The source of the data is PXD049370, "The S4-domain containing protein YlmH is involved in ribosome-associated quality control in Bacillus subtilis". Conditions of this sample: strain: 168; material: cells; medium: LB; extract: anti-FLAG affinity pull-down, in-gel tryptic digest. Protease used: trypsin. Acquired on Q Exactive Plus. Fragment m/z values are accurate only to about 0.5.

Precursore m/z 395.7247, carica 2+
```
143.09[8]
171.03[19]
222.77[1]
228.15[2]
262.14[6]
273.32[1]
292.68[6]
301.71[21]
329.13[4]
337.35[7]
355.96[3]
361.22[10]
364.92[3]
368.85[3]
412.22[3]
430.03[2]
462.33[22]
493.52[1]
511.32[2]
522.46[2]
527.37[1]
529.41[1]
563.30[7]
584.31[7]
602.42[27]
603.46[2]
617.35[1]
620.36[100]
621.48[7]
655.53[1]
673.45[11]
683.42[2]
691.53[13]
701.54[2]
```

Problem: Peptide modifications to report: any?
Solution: The answer is no.

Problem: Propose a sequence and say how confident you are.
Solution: VAGTTVSR
Est. probability: 99%

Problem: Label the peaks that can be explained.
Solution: y6+ at 620.36, y6-H2O+ at 602.42, y4+ at 462.33, y6-H2O++ at 301.71, b2+ at 171.03, y7+ at 691.53, y7-H2O+ at 673.45, y3+ at 361.22, a2+ at 143.09, y6+ iso1 at 621.48, y5+ at 563.30, y2+ at 262.14, b4+ at 329.13, b5-H2O+ at 412.22, b3+ at 228.15, y6-H2O+ iso1 at 603.46, b6-H2O+ at 511.32

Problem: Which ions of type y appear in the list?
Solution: y2, y3, y4, y5, y6 and y7.

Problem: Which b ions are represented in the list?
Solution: b2, b3 and b4.

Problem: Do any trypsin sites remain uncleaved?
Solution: Zero.